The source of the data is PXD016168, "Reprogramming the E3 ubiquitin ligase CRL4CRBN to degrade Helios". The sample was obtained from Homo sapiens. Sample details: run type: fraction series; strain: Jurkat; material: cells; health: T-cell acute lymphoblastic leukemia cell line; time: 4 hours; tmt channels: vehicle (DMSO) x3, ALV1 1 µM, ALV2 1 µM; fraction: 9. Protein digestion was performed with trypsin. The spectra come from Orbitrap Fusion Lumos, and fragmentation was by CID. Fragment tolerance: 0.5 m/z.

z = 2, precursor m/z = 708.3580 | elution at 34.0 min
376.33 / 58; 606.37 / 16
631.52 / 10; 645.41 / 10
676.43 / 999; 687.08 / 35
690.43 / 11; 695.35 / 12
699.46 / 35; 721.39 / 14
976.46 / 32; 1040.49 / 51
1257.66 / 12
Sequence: [TMT6plex]-FM[Oxidation]C[Carbamidomethyl]SGPDK[TMT6plex] - 90%
Mods: a TMT 6/10/11-plex tag on the N-terminus, oxidation on M2, carbamidomethylation on C3 and a TMT 6/10/11-plex tag on K8
Molecular formula: C55[13C]8H100N12[15N]2O18S2
Theoretical neutral mass: 1414.6991 Da
Precursor mass error: +1.7 ppm
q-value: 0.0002
Protein: Nonsense-mediated mRNA decay factor SMG8 (SMG8, Q8ND04)
Residues: 859-866
Observed mass: 1414.701 Da
What each peak is:
  376.33 y1
  699.46 precursor-H2O 2+
  1040.49 b7